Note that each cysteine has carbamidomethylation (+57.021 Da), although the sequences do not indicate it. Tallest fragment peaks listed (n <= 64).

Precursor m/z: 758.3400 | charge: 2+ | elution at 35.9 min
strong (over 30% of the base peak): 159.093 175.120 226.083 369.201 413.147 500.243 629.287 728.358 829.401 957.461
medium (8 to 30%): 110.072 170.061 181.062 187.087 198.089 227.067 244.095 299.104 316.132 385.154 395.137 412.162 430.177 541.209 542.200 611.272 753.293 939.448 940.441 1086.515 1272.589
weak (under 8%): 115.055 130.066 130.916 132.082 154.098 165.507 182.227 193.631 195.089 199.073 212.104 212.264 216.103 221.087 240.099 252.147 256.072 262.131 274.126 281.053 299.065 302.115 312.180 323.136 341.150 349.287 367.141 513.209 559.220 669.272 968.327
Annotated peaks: {"y1 +R": 175.120, "y2 +H": 312.180, "y3 +G": 369.201, "y4 +M": 500.243, "y5 +E": 629.287, "y6 +V": 728.358, "y7 +T": 829.401, "y8 +Q": 957.461, "y9 +E": 1086.515, "y10 +W": 1272.589, "b2 +QD": 244.095, "b3 +W": 430.177, "b4 +E": 559.220, "y5-18": 611.272, "y8-18": 939.448, "y8-17": 940.441, "b2-18": 226.083, "b2-17": 227.067, "b3-18": 412.162, "b3-17": 413.147, "b4-18": 541.209, "b4-17": 542.200, "b5-18": 669.272, "a2": 216.103, "internal GH": 195.089, "internal DW": 302.115, "internal WE": 316.132, "H immonium": 110.072, "W immonium": 159.093}
Call: QDWEQTVEMGHR
Confidence: very high
Mods: none
Calculated monoisotopic mass: 1514.6572 Da
Precursor error: +5.4 ppm
Cleavages seen: 10 of 11
Protein: Tetratricopeptide repeat protein 21A (TTC21A, Q8NDW8)
Taxon: Homo sapiens
Neutral mass: 1514.665 Da
Order taken from the database: Q1-D2

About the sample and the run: The biological material was derived from Homo sapiens. Protease for the digest: trypsin. Acquired with HCD fragmentation.